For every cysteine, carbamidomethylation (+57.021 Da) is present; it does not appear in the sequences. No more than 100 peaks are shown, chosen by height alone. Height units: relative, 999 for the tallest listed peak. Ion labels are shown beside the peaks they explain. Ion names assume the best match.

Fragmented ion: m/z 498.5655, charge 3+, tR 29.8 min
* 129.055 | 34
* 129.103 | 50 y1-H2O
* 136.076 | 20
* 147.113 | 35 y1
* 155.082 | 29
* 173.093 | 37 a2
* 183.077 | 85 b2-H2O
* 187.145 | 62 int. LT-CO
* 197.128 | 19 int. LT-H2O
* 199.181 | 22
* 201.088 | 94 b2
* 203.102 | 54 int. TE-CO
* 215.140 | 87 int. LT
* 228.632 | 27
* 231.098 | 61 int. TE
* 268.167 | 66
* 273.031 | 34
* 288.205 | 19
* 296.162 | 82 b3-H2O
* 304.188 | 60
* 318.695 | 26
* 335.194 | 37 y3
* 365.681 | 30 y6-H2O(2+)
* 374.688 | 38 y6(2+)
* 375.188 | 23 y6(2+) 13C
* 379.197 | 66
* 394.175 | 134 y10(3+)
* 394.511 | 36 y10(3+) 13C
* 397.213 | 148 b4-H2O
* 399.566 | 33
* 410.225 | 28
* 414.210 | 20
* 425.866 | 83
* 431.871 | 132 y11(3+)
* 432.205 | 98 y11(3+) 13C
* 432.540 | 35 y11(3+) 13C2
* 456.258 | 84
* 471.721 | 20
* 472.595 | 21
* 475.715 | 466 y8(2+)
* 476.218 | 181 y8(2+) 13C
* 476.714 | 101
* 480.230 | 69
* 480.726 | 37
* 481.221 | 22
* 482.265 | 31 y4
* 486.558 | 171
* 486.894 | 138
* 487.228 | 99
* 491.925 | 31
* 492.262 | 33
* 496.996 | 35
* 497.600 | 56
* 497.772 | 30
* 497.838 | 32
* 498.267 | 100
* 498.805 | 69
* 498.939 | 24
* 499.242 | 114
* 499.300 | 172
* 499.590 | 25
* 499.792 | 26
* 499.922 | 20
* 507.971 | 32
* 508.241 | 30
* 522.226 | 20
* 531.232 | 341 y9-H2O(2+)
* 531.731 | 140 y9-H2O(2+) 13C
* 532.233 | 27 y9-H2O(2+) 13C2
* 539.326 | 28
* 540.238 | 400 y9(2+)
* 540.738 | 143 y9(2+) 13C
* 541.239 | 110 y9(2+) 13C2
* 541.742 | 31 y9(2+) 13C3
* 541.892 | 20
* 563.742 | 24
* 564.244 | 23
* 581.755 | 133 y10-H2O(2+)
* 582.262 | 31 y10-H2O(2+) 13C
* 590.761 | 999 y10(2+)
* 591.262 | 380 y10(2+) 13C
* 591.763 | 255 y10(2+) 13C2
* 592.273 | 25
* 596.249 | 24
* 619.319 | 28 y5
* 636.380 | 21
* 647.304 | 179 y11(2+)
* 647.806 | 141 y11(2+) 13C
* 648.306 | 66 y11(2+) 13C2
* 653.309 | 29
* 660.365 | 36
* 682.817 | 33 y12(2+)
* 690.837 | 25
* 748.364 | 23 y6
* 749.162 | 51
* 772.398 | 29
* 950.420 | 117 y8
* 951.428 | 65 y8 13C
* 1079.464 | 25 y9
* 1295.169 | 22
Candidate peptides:
#1 EALTESDEHFSTK: 0.99
Modified residues: none
Elemental formula: C63H96N16O26
Intensity explained: 69%
Bonds covered: 10 of 12
Source protein: Trafficking protein particle complex subunit 10 (TRAPPC10, P48553)
Position in protein: 1099-1111
Observed mass: 1492.675 Da
Residues whose order the peaks leave open: S6-D7, S11-T12

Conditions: The material is from Homo sapiens. Fragmented using HCD.